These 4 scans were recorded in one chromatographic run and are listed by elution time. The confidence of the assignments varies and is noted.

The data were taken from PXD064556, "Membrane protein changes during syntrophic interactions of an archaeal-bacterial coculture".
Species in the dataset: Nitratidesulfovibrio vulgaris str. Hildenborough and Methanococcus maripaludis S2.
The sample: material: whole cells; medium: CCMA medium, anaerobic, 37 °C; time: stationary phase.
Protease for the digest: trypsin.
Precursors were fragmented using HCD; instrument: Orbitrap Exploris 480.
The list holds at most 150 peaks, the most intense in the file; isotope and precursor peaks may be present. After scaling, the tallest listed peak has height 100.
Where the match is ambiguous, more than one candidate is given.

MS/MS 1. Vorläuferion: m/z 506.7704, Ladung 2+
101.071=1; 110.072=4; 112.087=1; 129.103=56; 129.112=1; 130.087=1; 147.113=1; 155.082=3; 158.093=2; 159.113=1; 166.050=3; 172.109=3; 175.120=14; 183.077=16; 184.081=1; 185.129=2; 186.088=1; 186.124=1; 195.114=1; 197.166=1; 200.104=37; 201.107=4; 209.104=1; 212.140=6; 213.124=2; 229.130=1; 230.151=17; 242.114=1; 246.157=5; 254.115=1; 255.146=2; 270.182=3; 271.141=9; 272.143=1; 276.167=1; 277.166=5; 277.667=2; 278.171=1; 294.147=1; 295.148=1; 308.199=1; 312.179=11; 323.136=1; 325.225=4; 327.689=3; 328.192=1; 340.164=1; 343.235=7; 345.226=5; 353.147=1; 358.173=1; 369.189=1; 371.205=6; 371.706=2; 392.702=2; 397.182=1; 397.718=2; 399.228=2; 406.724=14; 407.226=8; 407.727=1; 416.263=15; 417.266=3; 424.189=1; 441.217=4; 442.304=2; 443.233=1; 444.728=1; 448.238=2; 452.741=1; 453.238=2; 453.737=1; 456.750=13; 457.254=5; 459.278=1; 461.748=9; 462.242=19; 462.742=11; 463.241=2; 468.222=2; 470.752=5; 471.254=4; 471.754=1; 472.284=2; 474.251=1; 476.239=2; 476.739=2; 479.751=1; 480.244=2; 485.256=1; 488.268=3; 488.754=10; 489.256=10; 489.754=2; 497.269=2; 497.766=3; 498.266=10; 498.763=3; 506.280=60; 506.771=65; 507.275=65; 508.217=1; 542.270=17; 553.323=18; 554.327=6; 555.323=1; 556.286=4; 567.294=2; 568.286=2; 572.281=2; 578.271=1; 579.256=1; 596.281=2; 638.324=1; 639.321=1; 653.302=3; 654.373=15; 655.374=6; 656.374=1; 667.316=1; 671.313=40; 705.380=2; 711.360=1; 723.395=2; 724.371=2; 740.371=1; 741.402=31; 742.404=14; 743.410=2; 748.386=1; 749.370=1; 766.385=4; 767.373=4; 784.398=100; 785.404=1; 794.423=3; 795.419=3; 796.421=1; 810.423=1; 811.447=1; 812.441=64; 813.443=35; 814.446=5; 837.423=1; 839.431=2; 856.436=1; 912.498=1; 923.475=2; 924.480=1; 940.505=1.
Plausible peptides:
1. AQASTHAVAR picked at isotope +1 (strong)
Modified residues: none
Calculated monoisotopic mass: 1010.5257 Da
Precursor neutral mass: 1011.526 Da (M+1 peak)
Peak labels:
- 175.120: y1
- 246.157: y2
- 345.226: y3
- 416.263: y4
- 553.323: y5
- 277.166: y5++
- 654.373: y6
- 327.689: y6++
- 741.402: y7
- 371.205: y7++
- 812.441: y8
- 406.724: y8++
- 940.505: y9
- 470.752: y9++
- 200.104: b2
- 271.141: b3
- 358.173: b4
- 596.281: b6
- 667.316: b7
- 766.385: b8
- 837.423: b9
- 158.093: y1-NH3
- 229.130: y2-NH3
- 723.395: y7-H2O
- 724.371: y7-NH3
- 794.423: y8-H2O
- 795.419: y8-NH3
- 397.718: y8-H2O++
- 923.475: y9-NH3
- 461.748: y9-H2O++
- 462.242: y9-NH3++
- 183.077: b2-NH3
- 254.115: b3-NH3
- 340.164: b4-H2O
- 578.271: b6-H2O
- 579.256: b6-NH3
- 172.109: a2
- 568.286: a6
- 639.321: a7
- 497.269: p-H2O++
- 209.104: int. HA
- 397.182: int. ASTH
- 101.071: Imm-Q
- 110.072: Imm-H
- 112.087: Imm-R-NH3
- 184.081: b2-NH3 13C
- 201.107: b2 13C
- 272.143: b3 13C
- 277.667: y5++ 13C
- 278.171: y5++ 13C2
- 328.192: y6++ 13C
- 371.706: y7++ 13C
- 407.226: y8++ 13C
- 407.727: y8++ 13C2
- 417.266: y4 13C
- 462.742: y9-NH3++ 13C
- 463.241: y9-NH3++ 13C2
- 471.254: y9++ 13C
- 471.754: y9++ 13C2
- 497.766: p-H2O++ 13C
- 554.327: y5 13C
- 655.374: y6 13C
- 656.374: y6 13C2
- 742.404: y7 13C
- 743.410: y7 13C2
- 796.421: y8-NH3 13C
- 813.443: y8 13C
- 814.446: y8 13C2
- 924.480: y9-NH3 13C

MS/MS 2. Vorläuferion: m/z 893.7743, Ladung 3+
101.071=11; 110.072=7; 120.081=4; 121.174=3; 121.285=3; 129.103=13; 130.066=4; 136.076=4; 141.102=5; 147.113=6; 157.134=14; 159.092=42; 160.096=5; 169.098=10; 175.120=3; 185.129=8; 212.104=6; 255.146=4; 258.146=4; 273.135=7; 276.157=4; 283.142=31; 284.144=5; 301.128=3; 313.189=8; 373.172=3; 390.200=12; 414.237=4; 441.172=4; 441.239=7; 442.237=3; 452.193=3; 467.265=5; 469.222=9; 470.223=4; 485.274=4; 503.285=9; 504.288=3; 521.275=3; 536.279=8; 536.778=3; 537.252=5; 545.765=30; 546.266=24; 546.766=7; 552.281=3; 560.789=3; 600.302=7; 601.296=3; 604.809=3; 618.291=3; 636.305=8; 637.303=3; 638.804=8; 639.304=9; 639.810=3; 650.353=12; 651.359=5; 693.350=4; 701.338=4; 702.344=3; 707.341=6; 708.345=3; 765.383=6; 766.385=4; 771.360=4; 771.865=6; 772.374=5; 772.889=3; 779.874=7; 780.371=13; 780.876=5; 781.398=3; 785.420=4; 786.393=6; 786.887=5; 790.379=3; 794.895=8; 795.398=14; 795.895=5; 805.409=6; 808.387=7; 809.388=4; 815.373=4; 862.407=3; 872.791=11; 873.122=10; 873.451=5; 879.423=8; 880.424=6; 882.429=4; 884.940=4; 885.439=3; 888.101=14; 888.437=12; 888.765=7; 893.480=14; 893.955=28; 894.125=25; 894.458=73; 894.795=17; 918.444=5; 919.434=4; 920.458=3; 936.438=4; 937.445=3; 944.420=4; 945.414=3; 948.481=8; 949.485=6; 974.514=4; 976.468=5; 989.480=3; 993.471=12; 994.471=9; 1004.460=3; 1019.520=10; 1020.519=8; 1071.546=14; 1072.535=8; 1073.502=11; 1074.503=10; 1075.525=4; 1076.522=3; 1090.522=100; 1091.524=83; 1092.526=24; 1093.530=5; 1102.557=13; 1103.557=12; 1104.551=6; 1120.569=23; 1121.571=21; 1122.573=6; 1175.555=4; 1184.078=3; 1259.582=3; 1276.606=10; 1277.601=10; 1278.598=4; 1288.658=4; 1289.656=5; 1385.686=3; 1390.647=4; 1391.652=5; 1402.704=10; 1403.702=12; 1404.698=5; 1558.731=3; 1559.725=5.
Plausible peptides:
1. ALQTADKGYATPANWPNNDFLNEK picked at isotope +1 (very strong)
Modified residues: none
Calculated monoisotopic mass: 2677.2772 Da
Precursor neutral mass: 2678.301 Da (M+1 peak)
Peak labels:
- 147.113: y1
- 276.157: y2
- 390.200: y3
- 503.285: y4
- 650.353: y5
- 765.383: y6
- 879.423: y7
- 993.471: y8
- 1090.522: y9
- 545.765: y9++
- 1276.606: y10
- 638.804: y10++
- 1390.647: y11
- 1558.731: y13
- 779.874: y13++
- 185.129: b2
- 313.189: b3
- 414.237: b4
- 485.274: b5
- 600.302: b6
- 785.420: b8
- 948.481: b9
- 1019.520: b10
- 1120.569: b11
- 560.789: b11++
- 1288.658: b13
- 1402.704: b14
- 794.895: b15++
- 129.103: y1-H2O
- 258.146: y2-H2O
- 373.172: y3-NH3
- 862.407: y7-NH3
- 1073.502: y9-NH3
- 537.252: y9-NH3++
- 1259.582: y10-NH3
- 771.360: y13-NH3++
- 467.265: b5-H2O
- 1102.557: b11-H2O
- 552.281: b11-NH3++
- 1385.686: b14-NH3
- 157.134: a2
- 141.102: int. PA-CO
- 169.098: int. PA
- 212.104: int. PN
- 283.142: int. PAN
- 441.172: int. PNND
- 469.222: int. PANW
- 101.071: Imm-Q
- 120.081: Imm-F
- 136.076: Imm-Y
- 159.092: Imm-W
- 160.096: Imm-W 13C
- 284.144: int. PAN 13C
- 470.223: int. PANW 13C
- 504.288: y4 13C
- 546.266: y9++ 13C
- 546.766: y9++ 13C2
- 639.304: y10++ 13C
- 639.810: y10++ 13C2
- 651.359: y5 13C
- 766.385: y6 13C
- 771.865: y13-NH3++ 13C
- 772.374: y13-NH3++ 13C2
- 780.371: y13++ 13C
- 780.876: y13++ 13C2
- 795.398: b15++ 13C
- 795.895: b15++ 13C2
- 880.424: y7 13C
- 949.485: b9 13C
- 994.471: y8 13C
- 1020.519: b10 13C
- 1074.503: y9-NH3 13C
- 1091.524: y9 13C
- 1092.526: y9 13C2
- 1093.530: y9 13C3
- 1103.557: b11-H2O 13C
- 1104.551: b11-H2O 13C2
- 1121.571: b11 13C
- 1122.573: b11 13C2
- 1277.601: y10 13C
- 1278.598: y10 13C2
- 1289.656: b13 13C
- 1391.652: y11 13C
- 1403.702: b14 13C
- 1404.698: b14 13C2
- 1559.725: y13 13C

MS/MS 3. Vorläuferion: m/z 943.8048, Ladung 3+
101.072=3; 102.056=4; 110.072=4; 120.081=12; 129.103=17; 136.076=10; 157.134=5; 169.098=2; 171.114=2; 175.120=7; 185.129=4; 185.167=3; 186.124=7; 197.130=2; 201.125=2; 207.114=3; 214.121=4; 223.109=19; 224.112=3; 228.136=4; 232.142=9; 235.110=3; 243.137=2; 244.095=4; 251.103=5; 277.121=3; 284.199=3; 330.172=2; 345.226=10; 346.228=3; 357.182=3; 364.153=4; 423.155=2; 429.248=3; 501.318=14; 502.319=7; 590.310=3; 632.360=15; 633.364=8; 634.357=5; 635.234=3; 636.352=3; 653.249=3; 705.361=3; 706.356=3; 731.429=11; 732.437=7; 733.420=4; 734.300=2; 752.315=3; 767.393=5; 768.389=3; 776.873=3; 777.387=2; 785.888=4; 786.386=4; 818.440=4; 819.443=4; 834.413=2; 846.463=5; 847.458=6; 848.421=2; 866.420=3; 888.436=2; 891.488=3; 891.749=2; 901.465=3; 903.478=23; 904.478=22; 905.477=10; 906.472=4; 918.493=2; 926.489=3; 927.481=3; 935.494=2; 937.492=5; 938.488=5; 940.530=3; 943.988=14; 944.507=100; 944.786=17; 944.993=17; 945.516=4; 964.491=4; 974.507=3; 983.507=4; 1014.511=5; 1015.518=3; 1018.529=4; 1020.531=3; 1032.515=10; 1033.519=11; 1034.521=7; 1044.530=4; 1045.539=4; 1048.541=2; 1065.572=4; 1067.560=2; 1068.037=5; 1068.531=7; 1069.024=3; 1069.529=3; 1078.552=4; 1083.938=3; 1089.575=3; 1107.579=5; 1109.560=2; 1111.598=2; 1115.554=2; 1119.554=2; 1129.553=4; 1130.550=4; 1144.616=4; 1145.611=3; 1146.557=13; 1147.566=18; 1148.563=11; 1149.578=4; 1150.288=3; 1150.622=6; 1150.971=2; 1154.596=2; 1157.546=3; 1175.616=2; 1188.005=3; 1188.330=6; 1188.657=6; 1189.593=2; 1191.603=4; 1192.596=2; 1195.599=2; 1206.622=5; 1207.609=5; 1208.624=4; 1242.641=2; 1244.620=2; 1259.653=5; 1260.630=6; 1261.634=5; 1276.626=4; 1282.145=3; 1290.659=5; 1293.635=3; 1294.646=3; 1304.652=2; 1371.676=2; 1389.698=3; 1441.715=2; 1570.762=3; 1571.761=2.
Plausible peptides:
1. SYGDTEVLKNVSFELNEGDVMGVLGR picked at isotope +1 (moderate)
2. SYGDTEVLKN[Deamidated]VSFELNEGDVMGVLGR (very weak)
The extra dalton could be deamidation or an isotope peak.
Precursor neutral mass: 2828.393 Da (M+1 peak)
Peak labels (first sequence):
- 175.120: y1
- 232.142: y2
- 345.226: y3
- 501.318: y5
- 632.360: y6
- 731.429: y7
- 846.463: y8
- 903.478: y9
- 1032.515: y10
- 1146.557: y11
- 1259.653: y12
- 251.103: b2
- 423.155: b4
- 653.249: b6
- 752.315: b7
- 1206.622: b11
- 1293.635: b12
- 1014.511: y10-H2O
- 1129.553: y11-NH3
- 1371.676: y13-NH3
- 635.234: b6-H2O
- 734.300: b7-H2O
- 1189.593: b11-NH3
- 1276.626: b12-NH3
- 776.873: b14-NH3++
- 223.109: a2
- 171.114: int. LG
- 186.124: int. NV-CO
- 207.114: int. SF-CO
- 214.121: int. NV
- 228.136: int. LN
- 235.110: int. SF
- 243.137: int. EL
- 244.095: int. NE
- 277.121: int. FE
- 357.182: int. ELN
- 364.153: int. SFE
- 429.248: int. KNVS
- 102.056: Imm-E
- 120.081: Imm-F
- 136.076: Imm-Y
- 224.112: a2 13C
- 346.228: y3 13C
- 502.319: y5 13C
- 633.364: y6 13C
- 732.437: y7 13C
- 904.478: y9 13C
- 905.477: y9 13C2
- 906.472: y9 13C3
- 1015.518: y10-H2O 13C
- 1033.519: y10 13C
- 1034.521: y10 13C2
- 1130.550: y11-NH3 13C
- 1147.566: y11 13C
- 1148.563: y11 13C2
- 1294.646: b12 13C

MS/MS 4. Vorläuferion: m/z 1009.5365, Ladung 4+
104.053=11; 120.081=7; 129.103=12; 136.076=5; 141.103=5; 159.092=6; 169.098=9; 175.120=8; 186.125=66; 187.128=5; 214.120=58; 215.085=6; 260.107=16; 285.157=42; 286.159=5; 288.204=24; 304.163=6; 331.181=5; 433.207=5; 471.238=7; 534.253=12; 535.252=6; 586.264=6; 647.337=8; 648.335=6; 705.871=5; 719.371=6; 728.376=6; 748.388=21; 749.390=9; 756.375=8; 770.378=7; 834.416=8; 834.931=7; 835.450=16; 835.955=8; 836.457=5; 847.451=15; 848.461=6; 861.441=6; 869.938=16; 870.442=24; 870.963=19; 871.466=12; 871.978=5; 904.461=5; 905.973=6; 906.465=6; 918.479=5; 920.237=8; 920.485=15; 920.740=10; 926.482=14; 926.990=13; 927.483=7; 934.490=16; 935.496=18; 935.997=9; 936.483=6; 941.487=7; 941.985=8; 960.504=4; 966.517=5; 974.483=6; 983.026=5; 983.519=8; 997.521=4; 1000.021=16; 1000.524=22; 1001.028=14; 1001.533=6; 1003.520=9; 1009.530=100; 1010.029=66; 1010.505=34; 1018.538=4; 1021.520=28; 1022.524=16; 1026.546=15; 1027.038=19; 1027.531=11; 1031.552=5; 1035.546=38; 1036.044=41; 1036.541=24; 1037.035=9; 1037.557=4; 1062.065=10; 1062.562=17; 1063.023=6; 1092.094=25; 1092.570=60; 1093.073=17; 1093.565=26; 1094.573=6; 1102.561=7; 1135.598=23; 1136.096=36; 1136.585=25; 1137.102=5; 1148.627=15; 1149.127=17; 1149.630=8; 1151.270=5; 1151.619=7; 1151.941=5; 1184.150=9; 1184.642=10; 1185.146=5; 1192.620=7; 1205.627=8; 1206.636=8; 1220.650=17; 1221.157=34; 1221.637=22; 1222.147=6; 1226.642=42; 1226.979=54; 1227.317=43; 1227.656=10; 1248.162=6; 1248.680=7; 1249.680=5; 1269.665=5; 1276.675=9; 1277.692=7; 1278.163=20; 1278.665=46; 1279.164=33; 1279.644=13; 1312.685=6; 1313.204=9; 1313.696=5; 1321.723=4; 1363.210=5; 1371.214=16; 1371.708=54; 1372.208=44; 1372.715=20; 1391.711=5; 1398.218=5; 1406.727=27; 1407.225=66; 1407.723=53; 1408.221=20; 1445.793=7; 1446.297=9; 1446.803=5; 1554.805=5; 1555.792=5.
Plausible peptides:
1. MVKHGVVMDVTNVEQALIAEEAGATAVMALERVPADIR picked at isotope +1 (strong)
Modified residues: none
Calculated monoisotopic mass: 4033.0799 Da
Precursor neutral mass: 4034.117 Da (M+1 peak)
Peak labels:
- 175.120: y1
- 288.204: y2
- 835.450: y16++
- 870.963: y17++
- 935.496: y18++
- 1000.021: y19++
- 1035.546: y20++
- 1092.094: y21++
- 728.376: y21+++
- 1148.627: y22++
- 1184.150: y23++
- 1248.162: y24++
- 1312.685: y25++
- 705.871: b13++
- 770.378: b14++
- 834.416: b15++
- 869.938: b16++
- 926.482: b17++
- 983.026: b18++
- 1018.538: b19++
- 1026.546: y20-H2O++
- 647.337: b12-H2O++
- 861.441: b16-NH3++
- 104.053: Imm-M
- 835.955: y16++ 13C
- 836.457: y16++ 13C2
- 870.442: b16++ 13C
- 871.466: y17++ 13C
- 926.990: b17++ 13C
- 935.997: y18++ 13C
- 983.519: b18++ 13C
- 1000.524: y19++ 13C
- 1001.028: y19++ 13C2
- 1001.533: y19++ 13C3
- 1027.038: y20-H2O++ 13C
- 1027.531: y20-H2O++ 13C2
- 1036.044: y20++ 13C
- 1036.541: y20++ 13C2
- 1037.035: y20++ 13C3
- 1149.127: y22++ 13C
- 1149.630: y22++ 13C2
- 1184.642: y23++ 13C
- 1185.146: y23++ 13C2